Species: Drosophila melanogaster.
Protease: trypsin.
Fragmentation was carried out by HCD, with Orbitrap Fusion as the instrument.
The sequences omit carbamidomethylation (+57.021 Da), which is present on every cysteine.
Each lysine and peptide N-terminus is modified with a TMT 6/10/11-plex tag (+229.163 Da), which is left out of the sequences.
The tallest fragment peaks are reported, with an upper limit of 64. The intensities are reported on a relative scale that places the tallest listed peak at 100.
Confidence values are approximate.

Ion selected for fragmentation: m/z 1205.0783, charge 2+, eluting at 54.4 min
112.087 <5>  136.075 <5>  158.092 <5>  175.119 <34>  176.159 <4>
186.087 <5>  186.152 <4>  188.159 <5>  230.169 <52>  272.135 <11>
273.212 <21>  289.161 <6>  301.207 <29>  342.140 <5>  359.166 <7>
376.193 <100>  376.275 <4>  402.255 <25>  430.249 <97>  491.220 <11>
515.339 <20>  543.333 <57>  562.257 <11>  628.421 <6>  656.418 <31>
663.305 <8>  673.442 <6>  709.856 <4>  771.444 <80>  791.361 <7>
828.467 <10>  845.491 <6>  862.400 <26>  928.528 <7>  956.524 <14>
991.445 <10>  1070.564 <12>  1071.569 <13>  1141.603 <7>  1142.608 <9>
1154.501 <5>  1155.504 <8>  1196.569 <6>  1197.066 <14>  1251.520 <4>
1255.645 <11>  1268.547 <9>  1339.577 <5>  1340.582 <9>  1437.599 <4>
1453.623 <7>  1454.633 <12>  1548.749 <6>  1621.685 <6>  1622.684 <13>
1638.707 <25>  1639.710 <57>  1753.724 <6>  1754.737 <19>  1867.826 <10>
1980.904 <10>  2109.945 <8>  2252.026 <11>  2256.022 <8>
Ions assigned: y3 = 376.193, b2 = 430.249, b5 = 771.444, b3 = 543.333, whole tag = 230.169, y1 = 175.119, b4 = 656.418, b1 = 301.207, y8 = 862.400, y15 = 1638.707, a2 = 402.255, a1 = 273.212, a3 = 515.339, parent-NH3^2 isotope = 1197.066, b7 = 956.524, b8 isotope = 1071.569, b8 = 1070.564, y5 = 562.257, y2-NH3 = 272.135, b10 = 1255.645, y4 = 491.220, y9 = 991.445, b6 = 828.467, y11 = 1268.547, b9 isotope = 1142.608, y6 = 663.305, a7 = 928.528, b9 = 1141.603, y7 = 791.361, y3-NH3 = 359.166, y13 = 1453.623, y2 = 289.161, y15-NH3 = 1621.685, y16 = 1753.724, a4 = 628.421, parent-NH3^2 = 1196.569, y1-NH3 = 158.092, y10 = 1154.501, y12 = 1339.577, Y immonium = 136.075, internal GQ = 186.087, R-NH3 immonium = 112.087, y11-NH3 = 1251.520
Best match: AELLDGQNANYEAQTADSNR
Posterior probability: 0.99
Precursor error: +0.6 ppm
Matched intensity: 80%
Bonds covered: 19 of 19
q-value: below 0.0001
Protein: non-specific serine/threonine protein kinase (sti, M9PI41)
Observed mass: 2408.142 Da